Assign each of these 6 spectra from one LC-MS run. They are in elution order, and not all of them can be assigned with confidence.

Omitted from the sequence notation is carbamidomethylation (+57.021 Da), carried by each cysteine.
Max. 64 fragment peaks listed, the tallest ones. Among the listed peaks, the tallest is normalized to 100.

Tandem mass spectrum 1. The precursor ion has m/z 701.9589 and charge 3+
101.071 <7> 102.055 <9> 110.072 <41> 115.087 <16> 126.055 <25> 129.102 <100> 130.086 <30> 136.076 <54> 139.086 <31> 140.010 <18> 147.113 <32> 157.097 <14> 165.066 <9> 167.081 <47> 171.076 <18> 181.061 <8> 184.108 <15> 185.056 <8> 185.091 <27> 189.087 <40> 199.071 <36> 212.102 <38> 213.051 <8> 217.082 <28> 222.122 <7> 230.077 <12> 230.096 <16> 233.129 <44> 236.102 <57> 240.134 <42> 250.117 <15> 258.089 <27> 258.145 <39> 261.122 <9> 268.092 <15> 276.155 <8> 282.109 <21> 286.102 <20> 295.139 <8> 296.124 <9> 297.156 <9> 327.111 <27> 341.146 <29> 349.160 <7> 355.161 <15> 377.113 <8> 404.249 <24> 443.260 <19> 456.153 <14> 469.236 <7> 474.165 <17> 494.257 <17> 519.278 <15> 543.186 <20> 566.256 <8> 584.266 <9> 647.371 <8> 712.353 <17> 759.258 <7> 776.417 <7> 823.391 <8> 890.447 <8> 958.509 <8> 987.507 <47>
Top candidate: SES(+79.97)PCESPYPNEKDKEK
Confidence: more likely than not, 75%
Alternatives: SESPCES(+79.97)PYPNEKDKEK (less likely, 15%); S(+79.97)ESPCESPYPNEKDKEK (less likely, 5%)
These differ only in where the modification sits.
Taxon: Homo sapiens
Fragment annotation (top candidate):
101.071 <7>(none) 102.055 <9>(imm E) 110.072 <41>(none) 115.087 <16>(none) 126.055 <25>(none) 129.102 <100>(y1-H2O) 130.086 <30>(y1-NH3) 136.076 <54>(imm Y) 139.086 <31>(none) 140.010 <18>(none) 147.113 <32>(y1) 157.097 <14>(none) 165.066 <9>(none) 167.081 <47>(none) 171.076 <18>(none) 181.061 <8>(none) 184.108 <15>(none) 185.056 <8>(none) 185.091 <27>(none) 189.087 <40>(a2) 199.071 <36>(b2-H2O) 212.102 <38>(none) 213.051 <8>(none) 217.082 <28>(b2) 222.122 <7>(none) 230.077 <12>(none) 230.096 <16>(none) 233.129 <44>(none) 236.102 <57>(none) 240.134 <42>(none) 250.117 <15>(none) 258.089 <27>(none) 258.145 <39>(y2-H2O) 261.122 <9>(none) 268.092 <15>(none) 276.155 <8>(y2) 282.109 <21>(none) 286.102 <20>(b3-H3PO4) 295.139 <8>(none) 296.124 <9>(none) 297.156 <9>(none) 327.111 <27>(none) 341.146 <29>(internal PNE) 349.160 <7>(none) 355.161 <15>(none) 377.113 <8>(internal CES) 404.249 <24>(y3) 443.260 <19>(none) 456.153 <14>(none) 469.236 <7>(internal PNEK) 474.165 <17>(internal PCES) 494.257 <17>(y8++) 519.278 <15>(y4) 543.186 <20>(b5-H3PO4) 566.256 <8>(none) 584.266 <9>(internal PNEKD) 647.371 <8>(y5) 712.353 <17>(none) 759.258 <7>(b7-H3PO4) 776.417 <7>(y6) 823.391 <8>(none) 890.447 <8>(none) 958.509 <8>(none) 987.507 <47>(y8)

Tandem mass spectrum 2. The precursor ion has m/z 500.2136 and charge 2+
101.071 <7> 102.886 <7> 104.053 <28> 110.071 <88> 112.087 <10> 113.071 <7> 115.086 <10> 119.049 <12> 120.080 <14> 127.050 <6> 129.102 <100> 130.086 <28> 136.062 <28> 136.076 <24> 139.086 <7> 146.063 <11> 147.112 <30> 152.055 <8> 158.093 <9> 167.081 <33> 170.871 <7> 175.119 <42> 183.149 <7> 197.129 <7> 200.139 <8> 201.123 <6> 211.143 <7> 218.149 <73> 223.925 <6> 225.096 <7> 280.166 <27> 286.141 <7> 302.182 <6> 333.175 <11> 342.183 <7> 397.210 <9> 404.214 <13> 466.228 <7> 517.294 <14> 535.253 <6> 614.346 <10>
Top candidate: MSS(+79.97)PLADAK
Confidence: more likely than not, 75%
Alternatives: MS(+79.97)SPLADAK (less likely, 20%)
These differ only in where the modification sits.
Taxon: Homo sapiens
Fragment annotation (top candidate):
101.071 <7>(none) 102.886 <7>(none) 104.053 <28>(imm M) 110.071 <88>(none) 112.087 <10>(none) 113.071 <7>(none) 115.086 <10>(none) 119.049 <12>(none) 120.080 <14>(none) 127.050 <6>(none) 129.102 <100>(y1-H2O) 130.086 <28>(y1-NH3) 136.062 <28>(none) 136.076 <24>(none) 139.086 <7>(none) 146.063 <11>(none) 147.112 <30>(y1) 152.055 <8>(none) 158.093 <9>(none) 167.081 <33>(none) 170.871 <7>(none) 175.119 <42>(none) 183.149 <7>(none) 197.129 <7>(none) 200.139 <8>(y2-H2O) 201.123 <6>(y2-NH3) 211.143 <7>(none) 218.149 <73>(y2) 223.925 <6>(none) 225.096 <7>(none) 280.166 <27>(none) 286.141 <7>(none) 302.182 <6>(none) 333.175 <11>(y3) 342.183 <7>(y7-H3PO4++) 397.210 <9>(internal PLAD) 404.214 <13>(y4) 466.228 <7>(none) 517.294 <14>(y5) 535.253 <6>(none) 614.346 <10>(y6)

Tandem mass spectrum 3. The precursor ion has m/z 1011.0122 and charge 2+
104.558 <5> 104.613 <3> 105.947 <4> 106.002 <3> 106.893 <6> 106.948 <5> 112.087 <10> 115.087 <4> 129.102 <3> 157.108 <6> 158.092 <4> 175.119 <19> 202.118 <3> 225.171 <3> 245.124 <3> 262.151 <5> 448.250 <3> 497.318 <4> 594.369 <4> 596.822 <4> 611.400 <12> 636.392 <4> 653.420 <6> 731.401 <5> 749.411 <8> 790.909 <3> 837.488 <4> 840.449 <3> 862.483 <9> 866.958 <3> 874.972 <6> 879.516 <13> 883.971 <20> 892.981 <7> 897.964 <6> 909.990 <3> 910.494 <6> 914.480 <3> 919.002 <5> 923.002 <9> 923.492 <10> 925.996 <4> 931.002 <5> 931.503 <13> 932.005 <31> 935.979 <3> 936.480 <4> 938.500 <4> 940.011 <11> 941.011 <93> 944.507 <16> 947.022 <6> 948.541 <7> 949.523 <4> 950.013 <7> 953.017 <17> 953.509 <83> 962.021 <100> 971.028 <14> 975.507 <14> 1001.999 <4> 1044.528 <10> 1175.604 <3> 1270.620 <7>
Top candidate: RLGGLRPES(+79.97)PESLTSVSR
Confidence: highly likely, 85%
Alternatives: RLGGLRPESPES(+79.97)LTSVSR (less likely, 5%); RLGGLRPESPESLT(+79.97)SVSR (less likely, 5%)
These differ only in where the modification sits.
Elemental formula: C81H142N27O31P | Precursor error: -0.2 ppm | Taxon: Homo sapiens | Order taken from the database: R1-L5, P7-E8, P10-E11, S12-T14, S15-V16
Fragment annotation (top candidate):
104.558 <5>(none) 104.613 <3>(none) 105.947 <4>(none) 106.002 <3>(none) 106.893 <6>(none) 106.948 <5>(none) 112.087 <10>(imm R-NH3) 115.087 <4>(none) 129.102 <3>(none) 157.108 <6>(y1-H2O) 158.092 <4>(y1-NH3) 175.119 <19>(y1) 202.118 <3>(none) 225.171 <3>(none) 245.124 <3>(y2-NH3) 262.151 <5>(y2) 448.250 <3>(y4) 497.318 <4>(b5) 594.369 <4>(none) 596.822 <4>(none) 611.400 <12>(none) 636.392 <4>(b6-NH3) 653.420 <6>(b6) 731.401 <5>(y7-H2O) 749.411 <8>(y7) 790.909 <3>(none) 837.488 <4>(none) 840.449 <3>(none) 862.483 <9>(b8-NH3) 866.958 <3>(none) 874.972 <6>(b17-H3PO4++) 879.516 <13>(b8) 883.971 <20>(y17-H3PO4++) 892.981 <7>(none) 897.964 <6>(none) 909.990 <3>(none) 910.494 <6>(none) 914.480 <3>(none) 919.002 <5>(none) 923.002 <9>(none) 923.492 <10>(none) 925.996 <4>(none) 931.002 <5>(none) 931.503 <13>(none) 932.005 <31>(none) 935.979 <3>(none) 936.480 <4>(none) 938.500 <4>(none) 940.011 <11>(none) 941.011 <93>(none) 944.507 <16>(none) 947.022 <6>(none) 948.541 <7>(b9-H3PO4) 949.523 <4>(none) 950.013 <7>(none) 953.017 <17>(none) 953.509 <83>(none) 962.021 <100>(parent-H3PO4++) 971.028 <14>(none) 975.507 <14>(y9) 1001.999 <4>(parent-H2O++) 1044.528 <10>(y10-H3PO4) 1175.604 <3>(none) 1270.620 <7>(y12-H3PO4)

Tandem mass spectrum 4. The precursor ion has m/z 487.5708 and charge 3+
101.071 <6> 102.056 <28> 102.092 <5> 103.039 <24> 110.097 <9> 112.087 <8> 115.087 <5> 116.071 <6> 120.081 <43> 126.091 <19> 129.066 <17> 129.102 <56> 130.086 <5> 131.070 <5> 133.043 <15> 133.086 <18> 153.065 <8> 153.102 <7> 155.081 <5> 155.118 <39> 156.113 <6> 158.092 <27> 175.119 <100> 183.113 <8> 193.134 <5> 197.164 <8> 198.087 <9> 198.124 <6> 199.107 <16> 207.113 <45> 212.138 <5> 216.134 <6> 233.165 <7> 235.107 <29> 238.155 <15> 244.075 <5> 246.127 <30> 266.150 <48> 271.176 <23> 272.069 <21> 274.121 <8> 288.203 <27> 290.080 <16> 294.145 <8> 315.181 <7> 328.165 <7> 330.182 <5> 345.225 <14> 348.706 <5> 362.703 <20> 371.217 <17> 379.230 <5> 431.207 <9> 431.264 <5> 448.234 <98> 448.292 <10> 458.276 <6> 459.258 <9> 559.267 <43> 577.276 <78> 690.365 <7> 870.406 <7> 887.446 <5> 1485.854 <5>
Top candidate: KSFLQS(+79.97)LECLR
Confidence: almost certain, 99%
Elemental formula: C60H102N17O21PS | Precursor error: +0.8 ppm | Taxon: Homo sapiens | Order taken from the database: K1-S2, F3-S6
Fragment annotation:
101.071 <6>(imm Q) 102.056 <28>(imm E) 102.092 <5>(none) 103.039 <24>(none) 110.097 <9>(none) 112.087 <8>(imm R-NH3) 115.087 <5>(none) 116.071 <6>(none) 120.081 <43>(imm F) 126.091 <19>(none) 129.066 <17>(none) 129.102 <56>(none) 130.086 <5>(none) 131.070 <5>(none) 133.043 <15>(imm C(cam)) 133.086 <18>(none) 153.065 <8>(none) 153.102 <7>(none) 155.081 <5>(none) 155.118 <39>(none) 156.113 <6>(none) 158.092 <27>(y1-NH3) 175.119 <100>(y1) 183.113 <8>(none) 193.134 <5>(none) 197.164 <8>(none) 198.087 <9>(none) 198.124 <6>(b2-H2O) 199.107 <16>(b2-NH3) 207.113 <45>(internal SF-CO) 212.138 <5>(none) 216.134 <6>(b2) 233.165 <7>(none) 235.107 <29>(internal SF) 238.155 <15>(none) 244.075 <5>(none) 246.127 <30>(internal CL-CO) 266.150 <48>(none) 271.176 <23>(y2-NH3) 272.069 <21>(internal EC-H2O) 274.121 <8>(internal CL) 288.203 <27>(y2) 290.080 <16>(internal EC) 294.145 <8>(none) 315.181 <7>(none) 328.165 <7>(none) 330.182 <5>(none) 345.225 <14>(none) 348.706 <5>(none) 362.703 <20>(none) 371.217 <17>(none) 379.230 <5>(none) 431.207 <9>(y3-NH3) 431.264 <5>(none) 448.234 <98>(y3) 448.292 <10>(none) 458.276 <6>(b4-H2O) 459.258 <9>(b4-NH3) 559.267 <43>(y4-H2O) 577.276 <78>(y4) 690.365 <7>(y5) 870.406 <7>(none) 887.446 <5>(y7-H3PO4) 1485.854 <5>(none)

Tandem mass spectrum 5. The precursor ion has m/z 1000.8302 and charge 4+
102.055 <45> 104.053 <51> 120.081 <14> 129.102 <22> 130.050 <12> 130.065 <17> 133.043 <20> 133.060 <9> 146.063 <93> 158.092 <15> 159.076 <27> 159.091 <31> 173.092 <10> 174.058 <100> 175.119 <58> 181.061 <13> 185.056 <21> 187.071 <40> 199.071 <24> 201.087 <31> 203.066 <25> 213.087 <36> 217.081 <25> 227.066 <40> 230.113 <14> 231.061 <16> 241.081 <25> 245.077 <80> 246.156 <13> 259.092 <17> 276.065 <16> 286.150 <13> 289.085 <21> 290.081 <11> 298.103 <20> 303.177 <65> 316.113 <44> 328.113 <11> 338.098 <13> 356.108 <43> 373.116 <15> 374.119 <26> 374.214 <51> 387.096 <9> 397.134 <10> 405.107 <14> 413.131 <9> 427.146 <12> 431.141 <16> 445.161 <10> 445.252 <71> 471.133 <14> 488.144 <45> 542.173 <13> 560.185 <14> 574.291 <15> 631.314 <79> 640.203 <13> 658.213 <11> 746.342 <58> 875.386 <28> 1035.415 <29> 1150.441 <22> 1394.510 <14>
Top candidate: (+42.01)-MDDPDCDS(+79.97)TWEEDEEDAEDAEDEDCEDGEAAGAR
Confidence: about even, 60%
Alternatives: (+42.01)-MDDPDCDST(+79.97)WEEDEEDAEDAEDEDCEDGEAAGAR (less likely, 30%)
These differ only in where the modification sits.
Taxon: Homo sapiens
Fragment annotation (top candidate):
102.055 <45>(imm E) 104.053 <51>(imm M) 120.081 <14>(none) 129.102 <22>(none) 130.050 <12>(none) 130.065 <17>(none) 133.043 <20>(imm C(cam)) 133.060 <9>(none) 146.063 <93>(a1) 158.092 <15>(y1-NH3) 159.076 <27>(internal DA-CO) 159.091 <31>(imm W) 173.092 <10>(internal AE-CO) 174.058 <100>(b1) 175.119 <58>(y1) 181.061 <13>(none) 185.056 <21>(none) 187.071 <40>(internal DA) 199.071 <24>(none) 201.087 <31>(internal AE) 203.066 <25>(internal DD-CO) 213.087 <36>(internal DP) 217.081 <25>(internal ED-CO) 227.066 <40>(internal ED-H2O) 230.113 <14>(none) 231.061 <16>(internal DD) 241.081 <25>(internal EE-H2O) 245.077 <80>(internal ED) 246.156 <13>(y2) 259.092 <17>(internal EE) 276.065 <16>(internal DC) 286.150 <13>(y3-NH3) 289.085 <21>(b2) 290.081 <11>(internal CE) 298.103 <20>(internal EDA-H2O) 303.177 <65>(y3) 316.113 <44>(internal EDA) 328.113 <11>(internal DDP) 338.098 <13>(none) 356.108 <43>(internal EED-H2O) 373.116 <15>(internal PDC) 374.119 <26>(internal EED) 374.214 <51>(y4) 387.096 <9>(internal EDC-H2O) 397.134 <10>(none) 405.107 <14>(internal EDC) 413.131 <9>(none) 427.146 <12>(none) 431.141 <16>(internal DAED) 445.161 <10>(none) 445.252 <71>(y5) 471.133 <14>(none) 488.144 <45>(internal DPDC) 542.173 <13>(none) 560.185 <14>(none) 574.291 <15>(y6) 631.314 <79>(y7) 640.203 <13>(none) 658.213 <11>(none) 746.342 <58>(y8) 875.386 <28>(y9) 1035.415 <29>(y10) 1150.441 <22>(y11) 1394.510 <14>(y13)

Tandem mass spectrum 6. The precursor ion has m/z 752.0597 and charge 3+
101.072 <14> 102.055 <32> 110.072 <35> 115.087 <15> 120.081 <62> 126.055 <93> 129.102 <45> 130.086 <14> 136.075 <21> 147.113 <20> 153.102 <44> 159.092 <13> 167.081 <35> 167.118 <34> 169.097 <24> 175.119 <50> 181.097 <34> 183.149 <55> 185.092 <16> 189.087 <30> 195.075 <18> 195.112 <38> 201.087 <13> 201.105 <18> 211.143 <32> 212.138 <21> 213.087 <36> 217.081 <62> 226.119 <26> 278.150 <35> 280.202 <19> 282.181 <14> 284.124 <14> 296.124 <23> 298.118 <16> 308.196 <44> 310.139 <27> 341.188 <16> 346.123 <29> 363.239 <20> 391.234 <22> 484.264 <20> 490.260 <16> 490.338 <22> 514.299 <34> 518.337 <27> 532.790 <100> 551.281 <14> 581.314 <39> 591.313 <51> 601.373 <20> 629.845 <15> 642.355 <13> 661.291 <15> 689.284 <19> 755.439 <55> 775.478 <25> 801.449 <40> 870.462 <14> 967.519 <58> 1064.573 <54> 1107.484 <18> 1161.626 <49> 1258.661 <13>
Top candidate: AET(+79.97)PPLPIPPPPPDIQPLER
Confidence: almost certain, 99%
Elemental formula: C101H161N24O32P | Precursor error: +5.6 ppm | Taxon: Homo sapiens | Order taken from the database: A1-E2, T3-L6, P7-P9, P17-E19
Fragment annotation:
101.072 <14>(imm Q) 102.055 <32>(imm E) 110.072 <35>(none) 115.087 <15>(none) 120.081 <62>(none) 126.055 <93>(none) 129.102 <45>(none) 130.086 <14>(none) 136.075 <21>(none) 147.113 <20>(none) 153.102 <44>(none) 159.092 <13>(none) 167.081 <35>(none) 167.118 <34>(none) 169.097 <24>(none) 175.119 <50>(y1) 181.097 <34>(none) 183.149 <55>(none) 185.092 <16>(none) 189.087 <30>(none) 195.075 <18>(none) 195.112 <38>(none) 201.087 <13>(b2) 201.105 <18>(none) 211.143 <32>(none) 212.138 <21>(none) 213.087 <36>(none) 217.081 <62>(none) 226.119 <26>(none) 278.150 <35>(none) 280.202 <19>(none) 282.181 <14>(none) 284.124 <14>(b3-H3PO4) 296.124 <23>(none) 298.118 <16>(none) 308.196 <44>(internal PPL) 310.139 <27>(internal PPD) 341.188 <16>(none) 346.123 <29>(none) 363.239 <20>(none) 391.234 <22>(none) 484.264 <20>(y8++) 490.260 <16>(none) 490.338 <22>(none) 514.299 <34>(y4) 518.337 <27>(none) 532.790 <100>(y9++) 551.281 <14>(internal PPDIQ) 581.314 <39>(y10++) 591.313 <51>(b6-H3PO4) 601.373 <20>(none) 629.845 <15>(y11++) 642.355 <13>(y5) 661.291 <15>(a6) 689.284 <19>(b6) 755.439 <55>(y6) 775.478 <25>(none) 801.449 <40>(b8-H3PO4) 870.462 <14>(y7) 967.519 <58>(y8) 1064.573 <54>(y9) 1107.484 <18>(none) 1161.626 <49>(y10) 1258.661 <13>(none)

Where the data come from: The sample was prepared from Homo sapiens. Phosphoproteomics of human multiple myeloma cell lines to study RAS-related signaling. Here two lines, MM.1S and AMO-1, are profiled in three biological replicates each, label-free. Recorded for this sample: health: multiple myeloma; strain: MM.1S; extract: phosphopeptide enrichment (Fe3+-IMAC). The digest was prepared with trypsin. Run on Q Exactive Plus, fragmented with HCD.